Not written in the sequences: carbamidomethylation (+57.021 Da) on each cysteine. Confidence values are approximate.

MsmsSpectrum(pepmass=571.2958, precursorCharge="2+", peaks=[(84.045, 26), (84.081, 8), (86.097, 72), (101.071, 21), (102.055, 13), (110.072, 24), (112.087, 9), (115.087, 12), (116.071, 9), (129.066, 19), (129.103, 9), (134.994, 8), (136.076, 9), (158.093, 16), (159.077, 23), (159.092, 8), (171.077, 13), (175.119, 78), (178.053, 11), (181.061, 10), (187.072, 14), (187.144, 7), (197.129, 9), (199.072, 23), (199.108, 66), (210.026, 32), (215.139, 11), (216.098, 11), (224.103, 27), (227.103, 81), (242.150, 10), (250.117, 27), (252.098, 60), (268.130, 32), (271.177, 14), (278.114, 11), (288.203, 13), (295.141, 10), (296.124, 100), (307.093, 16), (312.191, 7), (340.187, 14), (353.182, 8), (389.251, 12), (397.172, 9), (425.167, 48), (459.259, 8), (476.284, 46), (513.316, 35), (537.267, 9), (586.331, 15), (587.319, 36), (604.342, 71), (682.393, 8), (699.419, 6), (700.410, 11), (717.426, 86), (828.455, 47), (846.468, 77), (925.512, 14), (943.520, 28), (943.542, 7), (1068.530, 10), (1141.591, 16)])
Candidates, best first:
- TN(-17.03)PEIQSTLR (prob. 0.75)
Neutral mass: 1140.577 Da
Marked peaks:
b_3: 296.124
y_6: 717.426
int. PE: 227.103
y_1: 175.119
y_7: 846.468
Imm-L/I: 86.097
y_5: 604.342
int. PE-CO: 199.108
b_4: 425.167
y_7-H2O: 828.455
y_4: 476.284
y_5-NH3: 587.319
a_3: 268.130
y_8: 943.520
Imm-E-H2O: 84.045
b_2: 199.072
Imm-Q: 101.071
y_1-NH3: 158.093
parent: 1141.591
y_5-H2O: 586.331
y_2-NH3: 271.177
int. PEI: 340.187
y_8-H2O: 925.512
Imm-E: 102.055
a_2: 171.077
y_2: 288.203
y_3: 389.251
int. TL: 215.139
int. QS: 216.098
b_3-H2O: 278.114
b_2-H2O: 181.061
int. IQ: 242.150
int. TL-H2O: 197.129
a_4: 397.172
Imm-R-NH3: 112.087
y_4-NH3: 459.259
int. TL-CO: 187.144
y_6-H2O: 699.419

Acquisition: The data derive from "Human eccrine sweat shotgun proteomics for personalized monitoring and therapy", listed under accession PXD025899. Sample organism: Homo sapiens. Sample details: material: eccrine sweat; clinical group: healthy. The peptides result from digestion with trypsin. Instrument | Q Exactive Plus. Note that fragments of known charge are reported as if singly charged.